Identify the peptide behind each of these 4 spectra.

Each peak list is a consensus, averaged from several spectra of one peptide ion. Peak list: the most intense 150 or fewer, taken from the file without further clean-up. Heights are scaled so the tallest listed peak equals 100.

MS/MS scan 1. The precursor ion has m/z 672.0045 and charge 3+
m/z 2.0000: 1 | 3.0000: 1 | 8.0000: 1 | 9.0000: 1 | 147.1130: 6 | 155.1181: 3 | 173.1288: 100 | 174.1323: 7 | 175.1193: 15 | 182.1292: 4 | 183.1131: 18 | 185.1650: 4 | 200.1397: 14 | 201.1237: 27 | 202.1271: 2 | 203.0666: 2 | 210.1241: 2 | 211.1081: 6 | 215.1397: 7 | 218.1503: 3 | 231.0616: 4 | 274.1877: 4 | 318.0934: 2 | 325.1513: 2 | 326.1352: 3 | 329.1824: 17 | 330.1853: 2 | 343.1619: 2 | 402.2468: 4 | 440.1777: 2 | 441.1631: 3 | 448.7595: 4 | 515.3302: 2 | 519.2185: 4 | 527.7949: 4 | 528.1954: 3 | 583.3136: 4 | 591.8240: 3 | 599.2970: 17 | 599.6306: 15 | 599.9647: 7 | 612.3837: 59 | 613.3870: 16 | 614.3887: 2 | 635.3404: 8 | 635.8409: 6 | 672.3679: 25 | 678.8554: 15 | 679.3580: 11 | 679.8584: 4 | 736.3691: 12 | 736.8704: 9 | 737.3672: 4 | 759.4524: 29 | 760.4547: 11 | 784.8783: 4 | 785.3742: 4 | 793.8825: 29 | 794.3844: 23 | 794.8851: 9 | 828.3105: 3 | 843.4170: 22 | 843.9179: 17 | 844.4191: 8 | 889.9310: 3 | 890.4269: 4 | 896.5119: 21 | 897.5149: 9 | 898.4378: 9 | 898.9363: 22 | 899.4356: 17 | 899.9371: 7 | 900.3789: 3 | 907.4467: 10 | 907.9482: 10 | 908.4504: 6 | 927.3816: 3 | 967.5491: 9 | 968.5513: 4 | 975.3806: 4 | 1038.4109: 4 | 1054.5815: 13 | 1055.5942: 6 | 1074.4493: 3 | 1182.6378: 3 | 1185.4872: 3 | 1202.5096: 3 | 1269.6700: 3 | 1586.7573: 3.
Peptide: TVQVDDSSQSAHFPLQVR, probability 99%
Taxon: Escherichia coli
Interpreted peaks: 173.1288 (a2) | 612.3837 (y5) | 793.8825 (y14++) | 759.4524 (y6) | 201.1237 (b2) | 794.3844 (y14++ isotope) | 898.9363 (y16-NH3++) | 843.4170 (y15++) | 896.5119 (y7) | 183.1131 (b2-H2O) | 843.9179 (y15++ isotope) | 899.4356 (y16-NH3++ isotope) | 329.1824 (b3) | 613.3870 (y5 isotope) | 678.8554 (y12++) | 175.1193 (y1) | 1054.5815 (y9) | 736.3691 (y13++) | 760.4547 (y6 isotope) | 679.3580 (y12++ isotope) | 907.4467 (y16++) | 907.9482 (y16++ isotope) | 794.8851 (y14++ 2nd isotope) | 898.4378 (y16-H2O++) | 967.5491 (y8) | 897.5149 (y7 isotope) | 736.8704 (y13++ isotope) | 844.4191 (y15++ 2nd isotope) | 635.3404 (y11++) | 899.9371 (y16-NH3++ 2nd isotope) | 174.1323 (a2 isotope) | 1055.5942 (y9 isotope) | 908.4504 (y16++ 2nd isotope) | 635.8409 (y11++ isotope) | 737.3672 (y13++ 2nd isotope) | 785.3742 (y14-NH3++) | 968.5513 (y8 isotope) | 448.7595 (y7++) | 231.0616 (internal DD) | 527.7949 (y9++) | 679.8584 (y12++ 2nd isotope) | 583.3136 (y10-NH3++) | 784.8783 (y14-H2O++) | 274.1877 (y2) | 402.2468 (y3) | 1182.6378 (y10) | 1269.6700 (y11) | 1586.7573 (y14) | 591.8240 (y10++) | 614.3887 (y5 2nd isotope) | 203.0666 (internal DS) | 318.0934 (internal DDS) | 343.1619 (internal QVD) | 202.1271 (b2 isotope) | 330.1853 (b3 isotope) | 515.3302 (y4)

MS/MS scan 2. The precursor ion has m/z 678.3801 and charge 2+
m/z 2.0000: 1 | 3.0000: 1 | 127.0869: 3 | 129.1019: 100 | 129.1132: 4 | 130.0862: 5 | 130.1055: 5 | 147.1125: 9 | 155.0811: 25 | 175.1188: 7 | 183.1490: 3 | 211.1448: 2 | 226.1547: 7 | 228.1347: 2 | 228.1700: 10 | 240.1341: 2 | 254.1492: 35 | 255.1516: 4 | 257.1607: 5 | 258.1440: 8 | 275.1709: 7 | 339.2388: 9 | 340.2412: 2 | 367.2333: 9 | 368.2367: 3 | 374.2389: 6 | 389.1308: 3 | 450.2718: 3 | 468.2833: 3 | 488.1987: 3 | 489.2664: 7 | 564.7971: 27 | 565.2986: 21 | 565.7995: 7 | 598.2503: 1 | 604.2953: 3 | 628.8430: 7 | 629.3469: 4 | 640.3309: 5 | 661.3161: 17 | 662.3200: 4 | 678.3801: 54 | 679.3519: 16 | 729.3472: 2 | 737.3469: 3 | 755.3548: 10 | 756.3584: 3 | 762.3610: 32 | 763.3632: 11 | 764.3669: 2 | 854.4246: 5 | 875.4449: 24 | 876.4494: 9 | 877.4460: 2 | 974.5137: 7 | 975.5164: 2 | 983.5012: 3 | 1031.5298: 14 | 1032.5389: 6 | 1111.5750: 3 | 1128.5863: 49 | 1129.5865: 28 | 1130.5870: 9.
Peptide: VKPGVITGDDVQK, probability 99%
Taxon: Escherichia coli
Interpreted peaks: 129.1019 (y1-H2O) | 678.3801 (p++) | 1128.5863 (y11) | 254.1492 (internal PGV) | 762.3610 (y7) | 1129.5865 (y11 isotope) | 564.7971 (y11++) | 155.0811 (internal PG) | 875.4449 (y8) | 565.2986 (y11++ isotope) | 661.3161 (y6) | 1031.5298 (y10) | 763.3632 (y7 isotope) | 228.1700 (b2) | 876.4494 (y8 isotope) | 1130.5870 (y11 2nd isotope) | 147.1125 (y1) | 367.2333 (internal PGVI) | 258.1440 (y2-NH3) | 489.2664 (y4) | 974.5137 (y9) | 628.8430 (y12++) | 275.1709 (y2) | 565.7995 (y11++ 2nd isotope) | 226.1547 (internal KP) | 1032.5389 (y10 isotope) | 374.2389 (y3) | 130.0862 (y1-NH3) | 130.1055 (y1-H2O isotope) | 257.1607 (y2-H2O) | 662.3200 (y6 isotope) | 255.1516 (internal PGV isotope) | 629.3469 (y12++ isotope) | 127.0869 (internal PG-CO) | 604.2953 (y5) | 468.2833 (internal PGVIT) | 389.1308 (internal TGDD) | 368.2367 (internal PGVI isotope) | 975.5164 (y9 isotope) | 764.3669 (y7 2nd isotope) | 877.4460 (y8 2nd isotope) | 228.1347 (internal VQ) | 211.1448 (b2-NH3)

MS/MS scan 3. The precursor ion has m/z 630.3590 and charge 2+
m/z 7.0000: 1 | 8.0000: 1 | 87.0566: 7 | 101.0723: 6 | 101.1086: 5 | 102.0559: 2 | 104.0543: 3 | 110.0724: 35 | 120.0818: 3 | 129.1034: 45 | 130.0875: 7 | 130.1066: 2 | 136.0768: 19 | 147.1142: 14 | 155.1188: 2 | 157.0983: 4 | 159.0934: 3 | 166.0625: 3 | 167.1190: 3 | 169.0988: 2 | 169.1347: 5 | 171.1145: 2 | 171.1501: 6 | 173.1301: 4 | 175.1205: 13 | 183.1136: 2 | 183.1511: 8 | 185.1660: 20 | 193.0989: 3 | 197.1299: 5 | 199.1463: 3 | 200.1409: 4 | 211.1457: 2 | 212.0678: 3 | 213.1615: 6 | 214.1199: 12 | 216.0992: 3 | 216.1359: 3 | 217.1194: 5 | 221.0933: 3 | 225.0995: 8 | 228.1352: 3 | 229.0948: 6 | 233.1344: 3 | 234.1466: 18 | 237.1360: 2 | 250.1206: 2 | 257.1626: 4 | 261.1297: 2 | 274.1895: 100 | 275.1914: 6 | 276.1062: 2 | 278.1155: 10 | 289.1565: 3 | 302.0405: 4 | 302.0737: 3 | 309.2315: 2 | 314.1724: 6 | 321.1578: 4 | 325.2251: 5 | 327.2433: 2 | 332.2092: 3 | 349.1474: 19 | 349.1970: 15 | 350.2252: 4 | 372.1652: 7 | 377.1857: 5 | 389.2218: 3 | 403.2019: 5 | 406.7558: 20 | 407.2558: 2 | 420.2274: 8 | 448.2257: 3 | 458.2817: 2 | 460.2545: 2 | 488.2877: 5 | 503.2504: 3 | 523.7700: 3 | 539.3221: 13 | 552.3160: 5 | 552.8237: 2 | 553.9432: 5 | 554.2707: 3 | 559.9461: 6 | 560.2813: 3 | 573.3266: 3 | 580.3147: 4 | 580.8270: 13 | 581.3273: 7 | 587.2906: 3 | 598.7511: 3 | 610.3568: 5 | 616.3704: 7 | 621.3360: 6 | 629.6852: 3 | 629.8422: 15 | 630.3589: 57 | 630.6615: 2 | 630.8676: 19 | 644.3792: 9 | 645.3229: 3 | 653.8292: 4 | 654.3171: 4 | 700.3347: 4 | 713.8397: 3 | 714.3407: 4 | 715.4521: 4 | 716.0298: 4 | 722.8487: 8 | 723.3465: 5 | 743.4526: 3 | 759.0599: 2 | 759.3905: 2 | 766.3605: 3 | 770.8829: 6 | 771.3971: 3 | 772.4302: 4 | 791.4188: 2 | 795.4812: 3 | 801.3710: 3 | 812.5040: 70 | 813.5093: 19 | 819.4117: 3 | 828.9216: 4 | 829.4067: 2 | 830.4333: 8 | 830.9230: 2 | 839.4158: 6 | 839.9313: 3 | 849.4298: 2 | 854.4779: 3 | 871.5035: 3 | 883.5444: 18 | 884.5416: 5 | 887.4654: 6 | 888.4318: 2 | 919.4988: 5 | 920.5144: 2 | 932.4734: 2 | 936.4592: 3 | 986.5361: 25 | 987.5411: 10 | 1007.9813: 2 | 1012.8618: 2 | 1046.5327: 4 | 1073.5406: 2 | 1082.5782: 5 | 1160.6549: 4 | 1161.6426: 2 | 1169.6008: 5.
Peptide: VGGYAPVKVDVR, probability 99%
Taxon: Escherichia coli
Interpreted peaks: 274.1895 (y2) | 812.5040 (y7) | 630.3589 (p++) | 129.1034 (a2) | 986.5361 (b10) | 406.7558 (y7++) | 630.8676 (p++ isotope) | 813.5093 (y7 isotope) | 349.1474 (internal GGYA) | 136.0768 (Imm-Y) | 883.5444 (y8) | 580.8270 (y11++) | 175.1205 (y1) | 539.3221 (internal PVKVD) | 214.1199 (b3) | 987.5411 (b10 isotope) | 278.1155 (internal GGY) | 420.2274 (a5) | 616.3704 (y5) | 581.3273 (y11++ isotope) | 314.1724 (internal VDV) | 275.1914 (y2 isotope) | 197.1299 (internal PV) | 552.3160 (y10++) | 169.1347 (internal PV-CO) | 488.2877 (y4) | 325.2251 (internal PVK) | 884.5416 (y8 isotope) | 377.1857 (b4) | 101.1086 (Imm-K) | 715.4521 (y6) | 772.4302 (b8) | 257.1626 (y2-NH3) | 1160.6549 (y11) | 157.0983 (b2) | 871.5035 (b9) | 193.0989 (internal GY-CO) | 854.4779 (b9-NH3) | 795.4812 (y7-NH3) | 448.2257 (b5) | 221.0933 (internal GY) | 389.2218 (y3) | 552.8237 (y10++ isotope) | 327.2433 (internal VKV) | 1161.6426 (y11 isotope) | 130.1066 (a2 isotope) | 407.2558 (y7++ isotope) | 169.0988 (internal AP)

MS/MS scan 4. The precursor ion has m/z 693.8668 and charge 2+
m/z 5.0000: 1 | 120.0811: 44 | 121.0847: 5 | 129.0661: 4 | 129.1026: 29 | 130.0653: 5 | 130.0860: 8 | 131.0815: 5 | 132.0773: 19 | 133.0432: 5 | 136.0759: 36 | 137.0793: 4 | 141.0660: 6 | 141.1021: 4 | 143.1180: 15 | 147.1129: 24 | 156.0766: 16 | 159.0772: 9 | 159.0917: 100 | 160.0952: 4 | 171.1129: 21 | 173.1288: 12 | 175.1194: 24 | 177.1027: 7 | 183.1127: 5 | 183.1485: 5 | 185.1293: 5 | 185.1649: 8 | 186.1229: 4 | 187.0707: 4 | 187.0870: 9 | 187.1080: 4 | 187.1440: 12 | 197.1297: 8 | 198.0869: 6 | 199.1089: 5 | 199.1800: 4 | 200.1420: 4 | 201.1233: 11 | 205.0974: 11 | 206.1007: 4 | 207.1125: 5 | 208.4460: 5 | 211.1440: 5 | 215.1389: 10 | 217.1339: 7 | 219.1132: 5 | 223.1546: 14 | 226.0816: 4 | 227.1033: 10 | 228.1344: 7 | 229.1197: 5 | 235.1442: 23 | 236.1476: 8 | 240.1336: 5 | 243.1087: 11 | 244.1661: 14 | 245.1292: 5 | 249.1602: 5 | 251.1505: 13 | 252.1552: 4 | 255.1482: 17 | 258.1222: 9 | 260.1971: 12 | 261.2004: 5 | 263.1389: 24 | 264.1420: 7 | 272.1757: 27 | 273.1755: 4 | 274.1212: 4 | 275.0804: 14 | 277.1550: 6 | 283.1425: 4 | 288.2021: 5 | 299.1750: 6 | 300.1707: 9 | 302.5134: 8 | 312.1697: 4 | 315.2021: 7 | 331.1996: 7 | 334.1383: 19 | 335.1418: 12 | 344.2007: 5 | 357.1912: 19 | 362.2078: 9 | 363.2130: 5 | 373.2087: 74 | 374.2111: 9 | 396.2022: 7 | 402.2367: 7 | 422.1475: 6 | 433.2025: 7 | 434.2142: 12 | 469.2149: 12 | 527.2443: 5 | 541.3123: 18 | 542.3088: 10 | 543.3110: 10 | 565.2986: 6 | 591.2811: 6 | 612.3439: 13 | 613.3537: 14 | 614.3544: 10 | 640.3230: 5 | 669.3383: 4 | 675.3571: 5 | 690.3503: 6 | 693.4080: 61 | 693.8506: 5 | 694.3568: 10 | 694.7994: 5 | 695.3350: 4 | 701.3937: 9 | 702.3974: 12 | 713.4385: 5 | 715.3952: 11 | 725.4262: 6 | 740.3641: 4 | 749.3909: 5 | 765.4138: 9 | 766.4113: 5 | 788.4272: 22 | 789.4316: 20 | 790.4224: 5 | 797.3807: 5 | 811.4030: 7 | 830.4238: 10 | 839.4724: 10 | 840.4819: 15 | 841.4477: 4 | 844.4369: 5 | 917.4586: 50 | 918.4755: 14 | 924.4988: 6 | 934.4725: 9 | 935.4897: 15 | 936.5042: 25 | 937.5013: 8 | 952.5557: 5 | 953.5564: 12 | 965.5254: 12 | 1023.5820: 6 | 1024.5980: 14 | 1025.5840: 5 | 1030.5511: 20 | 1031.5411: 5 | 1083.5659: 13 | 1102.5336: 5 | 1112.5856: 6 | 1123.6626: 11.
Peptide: VAWLSDTAGLPEK, probability 99%
Taxon: Escherichia coli
Interpreted peaks: 159.0917 (Imm-W) | 373.2087 (y3) | 917.4586 (y9) | 129.1026 (y1-H2O) | 147.1129 (y1) | 171.1129 (b2) | 1030.5511 (y10) | 357.1912 (b3) | 143.1180 (a2) | 918.4755 (y9 isotope) | 715.3952 (y7) | 830.4238 (y8) | 374.2111 (y3 isotope) | 130.0860 (y1-NH3) | 1031.5411 (y10 isotope) | 160.0952 (Imm-W isotope)

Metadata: The analysed material came from Escherichia coli. Acquired with HCD fragmentation.